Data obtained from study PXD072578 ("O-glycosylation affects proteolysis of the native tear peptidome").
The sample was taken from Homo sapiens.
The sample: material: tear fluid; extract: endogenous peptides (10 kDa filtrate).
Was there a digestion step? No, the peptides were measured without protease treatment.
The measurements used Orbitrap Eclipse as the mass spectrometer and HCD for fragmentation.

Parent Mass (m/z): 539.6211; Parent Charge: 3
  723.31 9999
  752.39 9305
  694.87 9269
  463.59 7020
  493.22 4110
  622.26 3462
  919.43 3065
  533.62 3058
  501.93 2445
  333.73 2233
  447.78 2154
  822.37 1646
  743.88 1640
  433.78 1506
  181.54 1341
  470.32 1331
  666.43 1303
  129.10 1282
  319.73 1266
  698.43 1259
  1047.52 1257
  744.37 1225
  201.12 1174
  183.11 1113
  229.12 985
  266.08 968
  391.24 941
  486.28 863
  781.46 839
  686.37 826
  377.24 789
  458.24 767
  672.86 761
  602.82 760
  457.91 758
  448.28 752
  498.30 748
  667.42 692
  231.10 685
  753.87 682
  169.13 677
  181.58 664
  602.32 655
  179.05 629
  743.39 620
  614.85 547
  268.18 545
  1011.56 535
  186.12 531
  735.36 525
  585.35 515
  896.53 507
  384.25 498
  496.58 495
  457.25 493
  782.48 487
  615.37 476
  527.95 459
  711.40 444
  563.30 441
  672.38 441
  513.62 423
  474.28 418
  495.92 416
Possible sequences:
  LDGKRKPVTEARSC[Carbamidomethyl] (99%)
Modified residues: carbamidomethylation on C14
Elemental formula: C66H117N23O22S
Monoisotopic mass: 1615.8464 Da
Precursor error: -3.1 ppm
Explained intensity: 71%
Cleavages seen: 11 of 13
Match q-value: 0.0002
Organism: Homo sapiens
Residues the ladder does not order: G3-K4, A11-R12
Ions assigned:
179.05: y1
266.08: y2
493.22: y4
622.26: y5
723.31: y6
822.37: y7
919.43: y8
1047.52: y9
602.32: y10++
694.87: y12++
463.59: y12+++
752.39: y13++
501.93: y13+++
229.12: b2
698.43: b6
447.78: b8++
498.30: b9++
686.37: y12-NH3++
743.39: y13-H2O++
743.88: y13-NH3++
711.40: b13-NH3++
201.12: a2
533.62: prec-H2O+++
186.12: int(GK)
231.10: int(TE)
457.25: int(DGKR)
470.32: int(GKRK)